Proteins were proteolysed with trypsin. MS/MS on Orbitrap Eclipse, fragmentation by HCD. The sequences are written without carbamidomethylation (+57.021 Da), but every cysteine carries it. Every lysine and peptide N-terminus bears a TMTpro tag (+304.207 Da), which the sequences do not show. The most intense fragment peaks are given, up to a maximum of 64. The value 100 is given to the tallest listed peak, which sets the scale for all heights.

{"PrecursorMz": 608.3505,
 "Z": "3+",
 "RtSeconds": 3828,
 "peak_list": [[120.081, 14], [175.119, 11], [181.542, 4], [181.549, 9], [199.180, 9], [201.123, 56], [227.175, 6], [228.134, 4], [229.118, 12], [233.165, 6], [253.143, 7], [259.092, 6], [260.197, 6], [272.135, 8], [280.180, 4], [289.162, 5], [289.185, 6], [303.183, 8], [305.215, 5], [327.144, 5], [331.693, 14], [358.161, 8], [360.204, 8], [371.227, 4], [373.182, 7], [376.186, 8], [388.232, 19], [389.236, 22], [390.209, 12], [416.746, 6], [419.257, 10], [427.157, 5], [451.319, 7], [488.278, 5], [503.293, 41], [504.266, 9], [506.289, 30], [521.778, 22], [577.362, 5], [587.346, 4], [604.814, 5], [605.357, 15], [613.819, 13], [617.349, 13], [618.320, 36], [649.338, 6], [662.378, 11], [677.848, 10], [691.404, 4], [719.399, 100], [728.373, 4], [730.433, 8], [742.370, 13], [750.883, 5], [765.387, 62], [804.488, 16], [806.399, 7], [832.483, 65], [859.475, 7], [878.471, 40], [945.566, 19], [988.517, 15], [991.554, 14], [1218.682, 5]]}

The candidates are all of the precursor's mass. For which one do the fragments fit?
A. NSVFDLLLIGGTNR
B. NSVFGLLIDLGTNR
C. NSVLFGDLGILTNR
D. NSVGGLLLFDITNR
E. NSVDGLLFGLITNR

Option D.

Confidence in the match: 99%
Peak identities: F immonium at 120.081; y1 at 175.119; LL-28 internal at 199.180; DI-28 internal at 201.123; LL internal at 227.175; GGL internal at 228.134; DI internal at 229.118; y2-17 at 272.135; y2 at 289.162; whole tag at 305.215; y3-17 at 373.182; LFD internal at 376.186; y3 at 390.209; b1 at 419.257; b2-18 at 488.278; y4 at 503.293; b2 at 506.289; a3 at 577.362; b3-18 at 587.346; b3 at 605.357; y5 at 618.320; b4 at 662.378; a5 at 691.404; b5 at 719.399; y6 at 765.387; a6 at 804.488; b6 at 832.483; y7 at 878.471; b7 at 945.566; y8 at 991.554; y11 at 1218.682